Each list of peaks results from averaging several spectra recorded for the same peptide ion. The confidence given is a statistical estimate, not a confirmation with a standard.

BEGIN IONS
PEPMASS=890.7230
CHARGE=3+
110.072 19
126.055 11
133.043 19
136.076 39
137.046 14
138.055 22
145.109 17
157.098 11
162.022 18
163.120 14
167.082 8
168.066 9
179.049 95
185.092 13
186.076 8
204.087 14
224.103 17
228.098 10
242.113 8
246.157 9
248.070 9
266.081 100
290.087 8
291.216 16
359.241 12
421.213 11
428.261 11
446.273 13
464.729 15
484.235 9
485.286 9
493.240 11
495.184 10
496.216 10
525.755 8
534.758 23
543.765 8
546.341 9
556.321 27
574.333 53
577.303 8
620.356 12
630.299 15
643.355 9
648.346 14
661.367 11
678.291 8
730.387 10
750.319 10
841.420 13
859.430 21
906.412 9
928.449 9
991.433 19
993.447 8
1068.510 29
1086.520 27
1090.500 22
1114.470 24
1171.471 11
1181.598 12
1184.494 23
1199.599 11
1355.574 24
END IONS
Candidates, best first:
* [iTRAQ4plex]-TLSQSS[Phospho]ESGTLPSGPPGHTMEVSC[Carbamidomethyl] | 0.70
* [iTRAQ4plex]-TLSQSSES[Phospho]GTLPSGPPGHTMEVSC[Carbamidomethyl] | 0.25
From protein: Protein NDRG2 (Ndrg2, Q9QYG0)
Residues: 348-371
Matched peaks, taking the likeliest candidate: immonium H at 110.072; immonium C(cam) at 133.043; cleaved tag at 145.109; internal PS-CO at 157.098; internal PS-H2O at 167.082; y1 at 179.049; internal PS at 185.092; internal PSG-H2O at 224.103; internal PSG at 242.113; b1 at 246.157; y2-H2O at 248.070; y2 at 266.081; b2 at 359.241; b3-H2O at 428.261; b3 at 446.273; internal PSGPPG at 493.240; a4 at 546.341; b4-H2O at 556.321; b4 at 574.333; b5-H2O at 643.355; b5 at 661.367; y13++ at 678.291; b6-H3PO4 at 730.387; b7-H3PO4 at 859.430; y10 at 1114.470; b10-H2O at 1184.494; y13 at 1355.574

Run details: The sample was obtained from Mus musculus. Precursor fragmentation: HCD.